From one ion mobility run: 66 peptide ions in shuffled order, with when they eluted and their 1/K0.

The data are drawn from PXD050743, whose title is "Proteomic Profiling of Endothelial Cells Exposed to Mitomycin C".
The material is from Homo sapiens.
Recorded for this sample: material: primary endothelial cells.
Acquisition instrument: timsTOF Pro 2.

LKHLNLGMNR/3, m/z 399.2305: 14.4 min, 1/K0 0.760
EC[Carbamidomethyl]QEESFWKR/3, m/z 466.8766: 17.6 min, 1/K0 0.768
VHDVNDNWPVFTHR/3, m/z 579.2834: 27.8 min, 1/K0 0.861
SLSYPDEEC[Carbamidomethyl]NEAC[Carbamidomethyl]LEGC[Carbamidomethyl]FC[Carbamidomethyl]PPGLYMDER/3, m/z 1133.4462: 51.5 min, 1/K0 1.074
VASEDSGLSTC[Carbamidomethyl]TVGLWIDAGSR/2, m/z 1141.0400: 50.6 min, 1/K0 1.262
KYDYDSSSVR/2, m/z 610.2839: 8.5 min, 1/K0 0.908
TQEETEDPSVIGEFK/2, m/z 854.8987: 30.4 min, 1/K0 1.071
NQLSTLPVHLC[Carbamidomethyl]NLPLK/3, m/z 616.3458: 48.1 min, 1/K0 0.909
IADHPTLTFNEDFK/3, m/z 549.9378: 33.6 min, 1/K0 0.817
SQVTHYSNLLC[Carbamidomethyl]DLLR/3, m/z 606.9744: 53.2 min, 1/K0 0.820
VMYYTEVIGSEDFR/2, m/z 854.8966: 44.3 min, 1/K0 1.083
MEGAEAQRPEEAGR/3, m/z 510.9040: 7.5 min, 1/K0 0.840
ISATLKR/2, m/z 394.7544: 8.5 min, 1/K0 0.768
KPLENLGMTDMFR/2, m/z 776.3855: 39.5 min, 1/K0 1.034
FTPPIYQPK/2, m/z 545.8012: 27.3 min, 1/K0 0.896
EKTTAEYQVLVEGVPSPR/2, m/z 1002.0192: 35.3 min, 1/K0 1.159
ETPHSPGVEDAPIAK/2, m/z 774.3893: 15.2 min, 1/K0 1.041
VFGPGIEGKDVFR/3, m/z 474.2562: 32.0 min, 1/K0 0.776
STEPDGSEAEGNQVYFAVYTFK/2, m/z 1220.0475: 49.0 min, 1/K0 1.287
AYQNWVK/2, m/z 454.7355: 16.4 min, 1/K0 0.818
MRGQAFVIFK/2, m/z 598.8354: 32.9 min, 1/K0 0.922
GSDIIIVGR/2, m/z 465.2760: 25.6 min, 1/K0 0.827
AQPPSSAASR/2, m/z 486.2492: 6.1 min, 1/K0 0.844
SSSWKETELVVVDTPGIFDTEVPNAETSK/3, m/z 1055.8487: 54.0 min, 1/K0 1.086
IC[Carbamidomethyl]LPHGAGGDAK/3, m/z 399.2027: 13.2 min, 1/K0 0.804
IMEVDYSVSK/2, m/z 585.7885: 22.7 min, 1/K0 0.905
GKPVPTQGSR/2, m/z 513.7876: 5.8 min, 1/K0 0.843
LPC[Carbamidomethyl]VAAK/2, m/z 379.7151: 12.7 min, 1/K0 0.743
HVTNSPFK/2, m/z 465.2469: 8.9 min, 1/K0 0.835
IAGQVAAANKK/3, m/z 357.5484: 6.6 min, 1/K0 0.724
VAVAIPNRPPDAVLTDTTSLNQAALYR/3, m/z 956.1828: 49.5 min, 1/K0 1.069
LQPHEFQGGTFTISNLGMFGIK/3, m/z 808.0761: 57.0 min, 1/K0 0.963
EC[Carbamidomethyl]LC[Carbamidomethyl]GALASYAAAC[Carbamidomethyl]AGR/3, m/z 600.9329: 39.1 min, 1/K0 0.925
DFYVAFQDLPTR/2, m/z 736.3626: 50.7 min, 1/K0 1.025
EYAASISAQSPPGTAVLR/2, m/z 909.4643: 31.9 min, 1/K0 1.131
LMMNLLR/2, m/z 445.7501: 39.9 min, 1/K0 0.807
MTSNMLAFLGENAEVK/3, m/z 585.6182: 53.3 min, 1/K0 0.886
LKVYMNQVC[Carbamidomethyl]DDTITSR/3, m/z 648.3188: 26.7 min, 1/K0 0.854
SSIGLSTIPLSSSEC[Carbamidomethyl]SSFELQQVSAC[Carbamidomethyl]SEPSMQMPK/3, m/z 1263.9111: 54.8 min, 1/K0 1.163
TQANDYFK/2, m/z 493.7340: 13.7 min, 1/K0 0.849
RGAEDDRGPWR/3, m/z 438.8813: 8.6 min, 1/K0 0.745
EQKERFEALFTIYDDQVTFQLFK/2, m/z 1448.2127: 60.7 min, 1/K0 1.425
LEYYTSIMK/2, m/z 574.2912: 30.7 min, 1/K0 0.906
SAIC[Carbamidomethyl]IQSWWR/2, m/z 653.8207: 48.6 min, 1/K0 0.936
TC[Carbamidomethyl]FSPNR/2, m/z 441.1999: 9.1 min, 1/K0 0.758
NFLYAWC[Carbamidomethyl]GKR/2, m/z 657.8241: 31.5 min, 1/K0 0.985
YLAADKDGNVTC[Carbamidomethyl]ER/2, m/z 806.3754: 10.6 min, 1/K0 1.050
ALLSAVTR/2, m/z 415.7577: 22.7 min, 1/K0 0.764
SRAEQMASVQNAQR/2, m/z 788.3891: 8.5 min, 1/K0 1.030
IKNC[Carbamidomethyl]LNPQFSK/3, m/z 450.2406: 15.4 min, 1/K0 0.783
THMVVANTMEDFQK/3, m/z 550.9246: 25.1 min, 1/K0 0.839
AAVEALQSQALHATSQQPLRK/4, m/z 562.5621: 25.9 min, 1/K0 0.873
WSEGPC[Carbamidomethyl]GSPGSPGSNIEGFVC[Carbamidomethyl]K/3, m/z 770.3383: 37.1 min, 1/K0 0.979
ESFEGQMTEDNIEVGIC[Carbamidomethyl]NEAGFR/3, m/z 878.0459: 46.2 min, 1/K0 1.065
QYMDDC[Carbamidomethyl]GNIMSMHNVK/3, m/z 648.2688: 25.6 min, 1/K0 0.945
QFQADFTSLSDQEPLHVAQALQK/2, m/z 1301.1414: 50.4 min, 1/K0 1.368
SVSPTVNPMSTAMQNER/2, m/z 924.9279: 28.5 min, 1/K0 1.108
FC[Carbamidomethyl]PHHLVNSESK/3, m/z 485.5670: 9.5 min, 1/K0 0.809
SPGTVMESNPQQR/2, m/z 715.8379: 10.6 min, 1/K0 0.969
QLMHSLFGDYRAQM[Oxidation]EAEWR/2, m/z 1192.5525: 42.8 min, 1/K0 1.260
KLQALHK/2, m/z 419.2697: 8.3 min, 1/K0 0.806
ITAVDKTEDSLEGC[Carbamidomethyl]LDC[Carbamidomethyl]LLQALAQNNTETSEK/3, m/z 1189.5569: 62.2 min, 1/K0 1.139
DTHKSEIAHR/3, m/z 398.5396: 0.3 min, 1/K0 0.700
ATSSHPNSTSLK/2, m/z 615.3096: 6.2 min, 1/K0 0.914
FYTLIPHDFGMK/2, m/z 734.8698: 47.1 min, 1/K0 1.022
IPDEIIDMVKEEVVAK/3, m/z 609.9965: 54.1 min, 1/K0 0.868